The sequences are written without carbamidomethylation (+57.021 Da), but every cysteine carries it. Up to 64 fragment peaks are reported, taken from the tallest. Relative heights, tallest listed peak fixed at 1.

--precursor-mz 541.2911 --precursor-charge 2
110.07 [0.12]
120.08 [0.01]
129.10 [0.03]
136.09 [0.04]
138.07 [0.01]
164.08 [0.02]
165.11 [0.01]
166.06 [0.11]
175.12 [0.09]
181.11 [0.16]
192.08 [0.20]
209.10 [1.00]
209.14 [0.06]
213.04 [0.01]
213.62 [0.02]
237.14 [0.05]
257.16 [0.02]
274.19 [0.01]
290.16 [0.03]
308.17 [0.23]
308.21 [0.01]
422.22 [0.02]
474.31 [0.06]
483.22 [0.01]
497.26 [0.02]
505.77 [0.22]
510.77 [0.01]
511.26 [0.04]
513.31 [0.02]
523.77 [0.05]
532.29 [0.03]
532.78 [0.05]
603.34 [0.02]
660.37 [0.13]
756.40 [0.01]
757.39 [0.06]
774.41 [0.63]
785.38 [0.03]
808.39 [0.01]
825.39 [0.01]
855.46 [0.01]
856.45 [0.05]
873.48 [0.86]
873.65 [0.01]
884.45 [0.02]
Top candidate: AHVNGETVVR
Confidence: firm, 99%
Chemical formula: C45H76N16O15 | Explained intensity: 84% | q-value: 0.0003 | Source protein: Sucrase-isomaltase, intestinal (si, A0AC58HWA7) | Protein's organism: Danio rerio | Observed mass: 1080.568 Da | Stretches of unproven order: T7-V8
Peak annotations: 209.10 -> b2 | 873.48 -> y8 | 774.41 -> y7 | 308.17 -> b3 | 505.77 -> y9++ | 181.11 -> a2 | 660.37 -> y6 | 110.07 -> H immonium | 175.12 -> y1 | 474.31 -> y4 | 757.39 -> y7-NH3 | 237.14 -> internal HV | 856.45 -> y8-NH3 | 532.78 -> precursor-NH3++ | 290.16 -> b3-H2O | 532.29 -> precursor-H2O++ | 422.22 -> b4 | 257.16 -> y2-NH3 | 497.26 -> y9-NH3++ | 603.34 -> y5 | 808.39 -> b8 | 756.40 -> y7-H2O | 274.19 -> y2

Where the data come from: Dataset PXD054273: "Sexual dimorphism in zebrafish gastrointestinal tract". organism=Danio rerio. The sample: material: gastrointestinal tract. The protease used was trypsin. MS instrument: Q Exactive HF | fragmentation: HCD.